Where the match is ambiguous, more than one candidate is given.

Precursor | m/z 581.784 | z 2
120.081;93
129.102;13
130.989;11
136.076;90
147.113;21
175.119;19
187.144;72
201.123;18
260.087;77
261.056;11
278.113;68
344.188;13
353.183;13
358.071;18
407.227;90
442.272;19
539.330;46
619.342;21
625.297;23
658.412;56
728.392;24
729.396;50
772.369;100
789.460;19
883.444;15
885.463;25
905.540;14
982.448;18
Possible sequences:
1) YNIFSMPYK	near certain, 99%
Chemical formula: C56H79N11O14S | Theoretical neutral mass: 1161.5529 Da | Measured neutral mass: 1161.553 Da | Residues whose order the peaks leave open: Y1-N2, F4-S5, P7-Y8
Fragment assignments:
- F immonium, 120.081
- y_1-H2O+, 129.102
- Y immonium, 136.076
- y_1+, 147.113
- b_2+, 278.113
- y_3+, 407.227
- b_5+, 625.297
- y_6+, 772.369
- y_7+, 885.463

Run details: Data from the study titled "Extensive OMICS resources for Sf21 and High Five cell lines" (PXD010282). The study covers Spodoptera frugiperda and Trichoplusia ni. Recorded for this sample: strain: High Five; material: cells; extract: tryptic peptides, high pH reversed-phase prefractionated; method: MaxQuant Andromeda peak list, HCD FTMS. Proteins were subjected to digestion with trypsin. Fragments with a clear isotope pattern were recalculated as singly charged ions.